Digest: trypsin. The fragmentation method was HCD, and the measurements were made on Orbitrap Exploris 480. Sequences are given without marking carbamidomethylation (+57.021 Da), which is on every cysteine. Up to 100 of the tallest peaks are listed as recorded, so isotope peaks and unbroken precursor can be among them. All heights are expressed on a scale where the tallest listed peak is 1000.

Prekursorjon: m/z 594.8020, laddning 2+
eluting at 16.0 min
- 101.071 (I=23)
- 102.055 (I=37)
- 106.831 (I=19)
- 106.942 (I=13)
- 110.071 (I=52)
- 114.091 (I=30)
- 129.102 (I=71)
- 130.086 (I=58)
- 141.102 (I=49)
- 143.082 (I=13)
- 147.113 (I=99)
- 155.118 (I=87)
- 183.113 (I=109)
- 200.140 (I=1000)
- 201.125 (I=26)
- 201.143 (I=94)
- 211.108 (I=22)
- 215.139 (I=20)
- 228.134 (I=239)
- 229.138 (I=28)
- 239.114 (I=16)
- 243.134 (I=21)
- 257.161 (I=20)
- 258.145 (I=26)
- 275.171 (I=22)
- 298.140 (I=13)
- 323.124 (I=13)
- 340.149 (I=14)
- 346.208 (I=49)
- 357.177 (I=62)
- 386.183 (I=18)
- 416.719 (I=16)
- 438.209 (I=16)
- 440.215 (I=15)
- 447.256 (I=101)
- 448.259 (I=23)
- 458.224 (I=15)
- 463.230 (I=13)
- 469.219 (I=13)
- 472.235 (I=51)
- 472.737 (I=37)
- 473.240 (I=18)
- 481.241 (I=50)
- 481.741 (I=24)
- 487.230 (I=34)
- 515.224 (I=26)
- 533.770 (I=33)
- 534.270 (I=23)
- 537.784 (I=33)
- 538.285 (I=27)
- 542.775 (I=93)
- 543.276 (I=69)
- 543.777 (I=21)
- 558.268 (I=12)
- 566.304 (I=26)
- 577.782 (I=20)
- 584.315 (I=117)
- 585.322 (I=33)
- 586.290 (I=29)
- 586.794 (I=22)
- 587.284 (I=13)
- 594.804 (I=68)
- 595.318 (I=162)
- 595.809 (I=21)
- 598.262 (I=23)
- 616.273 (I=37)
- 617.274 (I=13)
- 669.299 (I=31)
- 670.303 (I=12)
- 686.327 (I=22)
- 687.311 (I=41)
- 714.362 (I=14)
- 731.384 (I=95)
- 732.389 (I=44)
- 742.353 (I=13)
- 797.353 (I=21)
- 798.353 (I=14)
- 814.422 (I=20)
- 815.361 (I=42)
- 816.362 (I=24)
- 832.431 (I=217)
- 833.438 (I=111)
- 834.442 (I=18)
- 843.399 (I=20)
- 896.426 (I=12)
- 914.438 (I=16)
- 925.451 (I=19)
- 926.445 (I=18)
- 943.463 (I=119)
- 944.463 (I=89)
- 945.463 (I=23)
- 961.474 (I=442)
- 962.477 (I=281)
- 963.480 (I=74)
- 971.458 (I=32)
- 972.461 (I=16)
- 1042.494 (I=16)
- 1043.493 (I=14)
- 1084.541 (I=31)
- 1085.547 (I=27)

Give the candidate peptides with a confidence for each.
1. NIETFHTAQK | confident, 99%

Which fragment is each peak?
147.11 = y1; 275.17 = y2; 346.21 = y3; 447.26 = y4; 584.32 = y5; 731.38 = y6; 832.43 = y7; 416.72 = y7^2; 961.47 = y8; 481.24 = y8^2; 537.78 = y9^2; 228.13 = b2; 357.18 = b3; 458.22 = b4; 742.35 = b6; 843.40 = b7; 914.44 = b8; 1042.49 = b9; 129.10 = y1-H2O; 130.09 = y1-NH3; 257.16 = y2-H2O; 258.15 = y2-NH3; 566.30 = y5-H2O; 714.36 = y6-NH3; 814.42 = y7-H2O; 943.46 = y8-H2O; 472.24 = y8-H2O^2; 211.11 = b2-NH3; 340.15 = b3-NH3; 440.22 = b4-H2O; 587.28 = b5-H2O; 896.43 = b8-H2O; 200.14 = a2; 586.29 = precursor-NH3^2; 594.80 = precursor^2; 215.14 = internal IE-CO; 239.11 = internal HT; 243.13 = internal IE; 386.18 = internal TFH; 438.21 = internal HTAQ; 487.23 = internal TFHT; 515.22 = internal ETFH; 101.07 = immonium Q; 102.06 = immonium E; 110.07 = immonium H; 201.14 = a2+i; 229.14 = b2+i; 448.26 = y4+i; 472.74 = y8-H2O^2+i; 473.24 = y8-H2O^2+2i; 481.74 = y8^2+i; 538.29 = y9^2+i; 585.32 = y5+i; 586.79 = precursor-NH3^2+i; 732.39 = y6+i; 833.44 = y7+i; 834.44 = y7+2i; 944.46 = y8-H2O+i; 945.46 = y8-H2O+2i; 962.48 = y8+i; 963.48 = y8+2i; 1043.49 = b9+i

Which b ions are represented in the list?
b2, b3, b4, b6, b7, b8 and b9.